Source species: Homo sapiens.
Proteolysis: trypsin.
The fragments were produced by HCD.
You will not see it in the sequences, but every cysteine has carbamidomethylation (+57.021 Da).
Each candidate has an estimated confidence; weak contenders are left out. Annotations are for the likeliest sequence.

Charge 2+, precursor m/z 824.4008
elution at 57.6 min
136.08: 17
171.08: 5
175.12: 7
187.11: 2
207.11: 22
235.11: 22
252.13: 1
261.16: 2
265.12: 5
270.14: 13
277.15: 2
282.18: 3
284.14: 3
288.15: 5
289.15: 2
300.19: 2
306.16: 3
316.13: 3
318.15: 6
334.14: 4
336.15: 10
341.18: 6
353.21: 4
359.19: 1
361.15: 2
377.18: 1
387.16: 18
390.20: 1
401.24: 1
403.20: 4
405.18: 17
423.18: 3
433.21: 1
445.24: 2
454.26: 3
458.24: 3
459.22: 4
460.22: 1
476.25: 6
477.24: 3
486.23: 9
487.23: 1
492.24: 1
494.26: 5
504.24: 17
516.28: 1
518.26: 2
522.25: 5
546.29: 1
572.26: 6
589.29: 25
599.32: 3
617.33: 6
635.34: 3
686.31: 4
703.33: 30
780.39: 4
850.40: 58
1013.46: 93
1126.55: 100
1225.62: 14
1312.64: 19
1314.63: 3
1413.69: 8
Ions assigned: y1 (175.12), y2 (306.16), y3 (492.24), y4 (589.29), y5 (703.33), y6 (850.40), y7 (1013.46), y8 (1126.55), y9 (1225.62), y10 (1312.64), y11 (1413.69), b2 (235.11), b3 (336.15), b4 (423.18), b5 (522.25), b6 (635.34), y4-NH3 (572.26), y5-NH3 (686.31), b3-H2O (318.15), b4-H2O (405.18), b5-H2O (504.24), b6-H2O (617.33), b7-H2O (780.39), a2 (207.11), a5 (494.26), SV internal (187.11), YT internal (265.12), TSV-H2O internal (270.14), LY internal (277.15), SVL-H2O internal (282.18), PW internal (284.14), TSV internal (288.15), SVL internal (300.19), TSVL internal (401.24), immonium Y (136.08)
Top candidate: AYTSVLYFNPWMR
Confidence: 99%
Could also be: none close
Formula: C79H110N18O19S | Mass error: -2.7 ppm | Bonds covered: 11 of 12 | Protein match: MORC family CW-type zinc finger protein 1 (MORC1, Q86VD1) | Protein positions: 239-251 | Taxon: Homo sapiens | Stretches of unproven order: A1-Y2